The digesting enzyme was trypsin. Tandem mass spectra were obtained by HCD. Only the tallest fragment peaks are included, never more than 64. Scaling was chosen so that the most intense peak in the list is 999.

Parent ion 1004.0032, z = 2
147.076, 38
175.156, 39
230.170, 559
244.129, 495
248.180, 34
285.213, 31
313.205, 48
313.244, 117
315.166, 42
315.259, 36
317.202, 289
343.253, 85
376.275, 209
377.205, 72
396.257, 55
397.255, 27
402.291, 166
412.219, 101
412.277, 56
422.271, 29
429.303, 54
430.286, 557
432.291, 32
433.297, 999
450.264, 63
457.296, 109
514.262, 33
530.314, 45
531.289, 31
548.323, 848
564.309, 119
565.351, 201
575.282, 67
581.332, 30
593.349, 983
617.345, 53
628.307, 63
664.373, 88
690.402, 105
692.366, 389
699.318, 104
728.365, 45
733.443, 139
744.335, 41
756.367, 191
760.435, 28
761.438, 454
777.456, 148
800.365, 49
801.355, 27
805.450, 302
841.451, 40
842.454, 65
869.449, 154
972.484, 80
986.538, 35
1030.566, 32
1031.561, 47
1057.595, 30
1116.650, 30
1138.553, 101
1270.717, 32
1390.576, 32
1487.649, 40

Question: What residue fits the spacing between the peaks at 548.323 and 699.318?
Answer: The residue matching the gap of 150.995 is cysteine (C) with trioxidation, residue mass 150.994.

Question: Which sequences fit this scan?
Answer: [TMT6plex]-M[Oxidation]HNQIPQITC[Trioxidation]DGK[TMT6plex]
Posterior probability: 90%
Other contenders: none found

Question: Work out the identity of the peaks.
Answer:
| m/z | ion |
|---|---|
| 433.297 | y2 |
| 548.323 | y3 |
| 230.170 | cleaved tag |
| 692.366 | b4-CH4SO |
| 805.450 | b5-CH4SO |
| 376.275 | y1 |
| 756.367 | b4 |
| 869.449 | b5 |
| 564.309 | b3-CH4SO |
| 699.318 | y4 |
| 1138.553 | y8 |
| 377.205 | b1 |
| 628.307 | b3 |
| 450.264 | b2-CH4SO |
| 800.365 | y5 |
| 530.314 | y3-H2O |
| 728.365 | a4 |
| 841.451 | a5 |
| 514.262 | b2 |
| 1030.566 | b7-CH4SO |

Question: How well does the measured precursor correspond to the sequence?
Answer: Calculated m/z: 1004.0056; error: -2.4 ppm.

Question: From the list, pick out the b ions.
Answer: b1, b2, b3, b4 and b5.